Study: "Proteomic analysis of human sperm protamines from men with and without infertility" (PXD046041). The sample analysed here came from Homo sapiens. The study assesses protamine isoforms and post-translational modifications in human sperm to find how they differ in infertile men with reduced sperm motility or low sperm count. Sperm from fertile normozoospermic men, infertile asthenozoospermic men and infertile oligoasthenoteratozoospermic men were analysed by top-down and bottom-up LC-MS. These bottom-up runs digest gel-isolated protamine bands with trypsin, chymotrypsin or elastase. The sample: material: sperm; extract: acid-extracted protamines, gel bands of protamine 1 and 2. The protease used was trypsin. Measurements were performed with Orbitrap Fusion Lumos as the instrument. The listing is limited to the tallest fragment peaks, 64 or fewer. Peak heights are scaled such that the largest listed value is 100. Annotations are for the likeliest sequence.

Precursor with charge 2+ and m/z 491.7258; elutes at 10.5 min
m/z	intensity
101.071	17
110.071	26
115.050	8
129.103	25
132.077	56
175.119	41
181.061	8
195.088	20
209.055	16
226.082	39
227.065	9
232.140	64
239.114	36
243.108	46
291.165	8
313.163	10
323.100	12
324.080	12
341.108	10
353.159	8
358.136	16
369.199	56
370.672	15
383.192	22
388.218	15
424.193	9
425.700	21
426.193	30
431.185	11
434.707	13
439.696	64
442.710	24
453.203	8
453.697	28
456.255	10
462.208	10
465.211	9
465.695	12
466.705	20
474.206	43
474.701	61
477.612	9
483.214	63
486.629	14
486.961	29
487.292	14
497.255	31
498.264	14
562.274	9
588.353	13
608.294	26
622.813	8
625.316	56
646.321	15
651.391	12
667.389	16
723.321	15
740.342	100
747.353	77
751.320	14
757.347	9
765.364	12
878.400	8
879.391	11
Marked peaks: 101.071: Q immonium; 110.071: H immonium; 175.119: y1; 195.088: internal HG; 226.082: b2-NH3; 232.140: y2; 243.108: b2; 313.163: y5++; 341.108: b3-NH3; 358.136: b3; 369.199: y3; 370.672: y6++; 425.700: y7-H2O++; 426.193: y7-NH3++; 434.707: y7++; 483.214: precursor-NH3++; 497.255: y4; 608.294: y5-NH3; 625.316: y5; 723.321: y6-NH3; 740.342: y6; 751.320: b6
Peptide candidates:
- NQDQQHGR (very high)
Mods: none | Formula: C37H59N17O15 | Theoretical neutral mass: 981.4377 Da | Mass error: -0.6 ppm | Intensity explained: 47% | Protein match: Semenogelin-1 (SEMG1, P04279) | Location: 274-281 | Termini: one end was not made by the enzyme